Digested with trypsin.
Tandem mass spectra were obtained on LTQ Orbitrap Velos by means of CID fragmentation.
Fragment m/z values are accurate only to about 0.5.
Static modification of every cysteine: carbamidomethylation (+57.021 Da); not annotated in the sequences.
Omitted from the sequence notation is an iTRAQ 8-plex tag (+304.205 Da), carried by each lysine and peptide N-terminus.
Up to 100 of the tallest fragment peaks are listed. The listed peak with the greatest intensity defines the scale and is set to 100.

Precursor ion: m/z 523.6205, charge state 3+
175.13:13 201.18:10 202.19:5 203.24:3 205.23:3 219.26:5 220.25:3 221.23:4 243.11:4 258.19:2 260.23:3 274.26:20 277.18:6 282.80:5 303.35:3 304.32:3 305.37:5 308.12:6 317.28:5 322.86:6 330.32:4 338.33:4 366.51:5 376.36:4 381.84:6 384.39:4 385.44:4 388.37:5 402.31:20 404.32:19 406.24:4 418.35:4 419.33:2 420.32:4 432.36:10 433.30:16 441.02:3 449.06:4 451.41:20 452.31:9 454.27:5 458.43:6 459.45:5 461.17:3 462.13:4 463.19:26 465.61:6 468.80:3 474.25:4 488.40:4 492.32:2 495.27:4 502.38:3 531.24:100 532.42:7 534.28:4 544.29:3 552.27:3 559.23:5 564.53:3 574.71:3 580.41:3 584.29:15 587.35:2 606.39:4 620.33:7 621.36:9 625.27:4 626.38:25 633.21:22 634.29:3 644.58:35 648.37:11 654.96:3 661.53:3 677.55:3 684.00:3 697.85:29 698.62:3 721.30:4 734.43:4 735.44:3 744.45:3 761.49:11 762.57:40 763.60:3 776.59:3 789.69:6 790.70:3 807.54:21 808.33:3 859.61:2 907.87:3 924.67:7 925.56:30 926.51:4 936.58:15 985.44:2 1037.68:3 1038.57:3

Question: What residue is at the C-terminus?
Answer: Arginine (R).

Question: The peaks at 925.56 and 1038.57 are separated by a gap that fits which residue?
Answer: Observed difference: 113.01. Matching residue: leucine or isoleucine (L/I). Residue mass: 113.08.

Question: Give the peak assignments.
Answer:
- 175.13: y1
- 274.26: y2
- 402.31: y3
- 531.24: y4
- 644.58: y5
- 807.54: y6
- 404.32: y6^2
- 936.58: y7
- 468.80: y7^2
- 433.30: b1
- 762.57: b4
- 925.56: b5
- 463.19: b5^2
- 1038.57: b6
- 584.29: b7^2
- 648.37: b8^2
- 697.85: b9^2
- 626.38: y5-18
- 502.38: b2-18
- 744.45: b4-18
- 532.42: y4 isotope
- 763.60: b4 isotope
- 926.51: b5 isotope

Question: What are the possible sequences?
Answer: QSLEYLEQVR
Certainty: 99%

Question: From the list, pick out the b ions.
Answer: b1, b4, b5, b6, b7, b8 and b9.